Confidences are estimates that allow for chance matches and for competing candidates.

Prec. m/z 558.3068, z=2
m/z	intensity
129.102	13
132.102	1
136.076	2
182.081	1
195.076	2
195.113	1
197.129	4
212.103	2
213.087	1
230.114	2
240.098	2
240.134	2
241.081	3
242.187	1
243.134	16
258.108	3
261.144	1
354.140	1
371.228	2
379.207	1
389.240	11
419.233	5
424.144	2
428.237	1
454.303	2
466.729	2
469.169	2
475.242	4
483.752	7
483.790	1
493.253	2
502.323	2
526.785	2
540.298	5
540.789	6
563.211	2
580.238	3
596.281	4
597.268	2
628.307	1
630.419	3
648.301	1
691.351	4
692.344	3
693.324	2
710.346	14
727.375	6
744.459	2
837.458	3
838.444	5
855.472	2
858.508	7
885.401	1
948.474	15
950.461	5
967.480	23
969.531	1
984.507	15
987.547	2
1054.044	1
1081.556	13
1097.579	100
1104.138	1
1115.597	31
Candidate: QENNKIKEL 0.99
PTMs: none; Monoisotopic mass: 1114.5982 Da; Mass error: +0.7 ppm; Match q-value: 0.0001; Taxon: Homo sapiens; Neutral mass: 1114.599 Da
What each peak is: 132.102 is y1, 230.114 is a2, 240.098 is b2-H2O, 241.081 is b2-NH3, 243.134 is y2-H2O, 258.108 is b2, 261.144 is y2, 354.140 is b3-H2O, 371.228 is y3-H2O, 389.240 is y3, 419.233 is b7-H2O(2+), 428.237 is b7(2+), 469.169 is b4-NH3, 483.752 is b8-H2O(2+), 502.323 is y4, 596.281 is b5-H2O, 597.268 is b5-NH3, 630.419 is y5, 710.346 is b6-NH3, 727.375 is b6, 744.459 is y6, 837.458 is b7-H2O, 838.444 is b7-NH3, 855.472 is b7, 858.508 is y7, 967.480 is b8-NH3, 969.531 is y8-H2O, 984.507 is b8, 987.547 is y8

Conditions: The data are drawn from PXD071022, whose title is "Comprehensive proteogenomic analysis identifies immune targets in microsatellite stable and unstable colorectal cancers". The sample under study is from Homo sapiens. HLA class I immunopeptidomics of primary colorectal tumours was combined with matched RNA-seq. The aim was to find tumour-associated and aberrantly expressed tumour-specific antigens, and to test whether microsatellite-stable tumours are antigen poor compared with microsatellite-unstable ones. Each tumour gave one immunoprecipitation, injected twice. Sample conditions: material: primary tumor tissue (sigmoid colon); clinical group: colon adenocarcinoma; extract: HLA class I peptides (W6/32 immunoprecipitation). These peptides were analyzed without prior protease digestion. Spectrometer: Orbitrap Ascend.